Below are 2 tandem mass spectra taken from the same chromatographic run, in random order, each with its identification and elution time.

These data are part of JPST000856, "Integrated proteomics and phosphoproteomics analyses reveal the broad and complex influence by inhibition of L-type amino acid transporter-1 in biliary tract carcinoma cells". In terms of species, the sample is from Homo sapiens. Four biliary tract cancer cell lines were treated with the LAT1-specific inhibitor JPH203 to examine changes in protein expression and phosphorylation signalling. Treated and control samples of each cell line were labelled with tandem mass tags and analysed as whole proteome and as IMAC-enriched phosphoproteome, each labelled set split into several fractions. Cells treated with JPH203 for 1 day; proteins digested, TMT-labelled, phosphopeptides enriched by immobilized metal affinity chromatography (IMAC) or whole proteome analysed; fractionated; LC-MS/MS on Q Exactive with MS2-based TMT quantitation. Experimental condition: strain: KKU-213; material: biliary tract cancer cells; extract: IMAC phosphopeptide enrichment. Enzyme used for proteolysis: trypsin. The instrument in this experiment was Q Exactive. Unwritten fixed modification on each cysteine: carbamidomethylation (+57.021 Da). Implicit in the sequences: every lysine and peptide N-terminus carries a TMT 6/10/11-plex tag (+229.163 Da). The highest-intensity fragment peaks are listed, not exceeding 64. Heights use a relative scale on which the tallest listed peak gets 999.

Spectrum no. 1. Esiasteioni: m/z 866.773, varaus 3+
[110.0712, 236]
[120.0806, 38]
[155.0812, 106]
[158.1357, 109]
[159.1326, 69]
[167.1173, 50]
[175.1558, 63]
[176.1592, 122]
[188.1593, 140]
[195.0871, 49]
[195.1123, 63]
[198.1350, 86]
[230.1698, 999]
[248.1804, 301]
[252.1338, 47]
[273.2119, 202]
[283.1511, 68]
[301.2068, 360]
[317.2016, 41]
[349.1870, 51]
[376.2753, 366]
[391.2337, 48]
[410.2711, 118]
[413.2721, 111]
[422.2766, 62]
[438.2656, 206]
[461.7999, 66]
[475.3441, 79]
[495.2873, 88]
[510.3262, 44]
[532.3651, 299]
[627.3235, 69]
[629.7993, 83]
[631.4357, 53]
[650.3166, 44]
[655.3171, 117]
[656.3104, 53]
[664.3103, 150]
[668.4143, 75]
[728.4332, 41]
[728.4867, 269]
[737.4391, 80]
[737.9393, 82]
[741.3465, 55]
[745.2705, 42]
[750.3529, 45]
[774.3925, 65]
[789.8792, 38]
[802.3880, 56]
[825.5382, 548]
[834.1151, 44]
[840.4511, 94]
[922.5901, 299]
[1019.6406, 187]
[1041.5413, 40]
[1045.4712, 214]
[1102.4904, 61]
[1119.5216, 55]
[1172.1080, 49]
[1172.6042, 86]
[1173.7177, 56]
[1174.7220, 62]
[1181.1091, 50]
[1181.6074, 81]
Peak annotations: 376.2753 is y1 | 475.3441 is y2 | 532.3651 is y3 | 631.4357 is y4 | 728.4867 is y5 | 825.5382 is y6 | 413.2721 is y6^2+ | 922.5901 is y7 | 461.7999 is y7^2+ | 1019.6406 is y8 | 510.3262 is y8^2+ | 1173.7177 is y10 | 301.2068 is b1 | 438.2656 is b2 | 495.2873 is b3 | 655.3171 is b4 | 802.3880 is b5 | 1045.4712 is b7 | 1102.4904 is b8 | 629.7993 is b9^2+ | 728.4332 is y13-98^2+ | 664.3103 is b10-98^2+ | 741.3465 is b12-98^2+ | 789.8792 is b13-98^2+ | 273.2119 is a1 | 410.2711 is a2 | 627.3235 is a4 | 774.3925 is a5 | 834.1151 is prec-98^3+ | 155.0812 is internal PG | 167.1173 is internal PP-28 | 195.0871 is internal HG | 195.1123 is internal PP | 252.1338 is internal PGP | 349.1870 is internal PGPP | 391.2337 is internal PPPV | 110.0712 is immonium H | 120.0806 is immonium F | 230.1698 is cleaved tag | 1174.7220 is y10 isotope
Peptide: AHGCFQDGRS[Phospho]PGPPPPVGVK
Confidence: 99%
RT: 51.8 min

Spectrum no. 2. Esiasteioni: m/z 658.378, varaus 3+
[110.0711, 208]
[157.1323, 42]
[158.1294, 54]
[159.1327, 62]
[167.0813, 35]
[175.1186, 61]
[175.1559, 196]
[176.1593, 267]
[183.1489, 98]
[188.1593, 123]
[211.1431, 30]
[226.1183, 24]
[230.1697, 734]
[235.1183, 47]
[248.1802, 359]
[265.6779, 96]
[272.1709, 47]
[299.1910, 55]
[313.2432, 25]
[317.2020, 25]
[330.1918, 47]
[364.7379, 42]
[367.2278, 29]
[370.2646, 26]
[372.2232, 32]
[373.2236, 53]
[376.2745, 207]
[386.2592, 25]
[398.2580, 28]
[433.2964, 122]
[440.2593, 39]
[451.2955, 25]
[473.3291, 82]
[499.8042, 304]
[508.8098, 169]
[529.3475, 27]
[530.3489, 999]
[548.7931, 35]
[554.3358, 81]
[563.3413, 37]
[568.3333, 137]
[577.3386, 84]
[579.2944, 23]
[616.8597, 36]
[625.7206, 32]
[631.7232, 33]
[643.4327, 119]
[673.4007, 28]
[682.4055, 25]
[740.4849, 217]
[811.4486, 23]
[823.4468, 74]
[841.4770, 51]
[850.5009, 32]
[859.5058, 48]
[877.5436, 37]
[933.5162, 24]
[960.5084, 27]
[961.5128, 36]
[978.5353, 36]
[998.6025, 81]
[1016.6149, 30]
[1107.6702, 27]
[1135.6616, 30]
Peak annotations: 376.2745 is y1 | 433.2964 is y2 | 530.3489 is y3 | 265.6779 is y3^2+ | 643.4327 is y4 | 740.4849 is y5 | 877.5436 is y6 | 548.7931 is b5^2+ | 398.2580 is b2-98 | 998.6025 is b5-98 | 499.8042 is b5-98^2+ | 1135.6616 is b6-98 | 568.3333 is b6-98^2+ | 616.8597 is b7-98^2+ | 673.4007 is b8-98^2+ | 625.7206 is prec-98^3+ | 183.1489 is internal PL-28 | 211.1431 is internal PL | 235.1183 is internal HP | 110.0711 is immonium H | 230.1697 is cleaved tag
Peptide: S[Phospho]VKQDHPLPGK
Confidence: 99%
RT: 47.9 min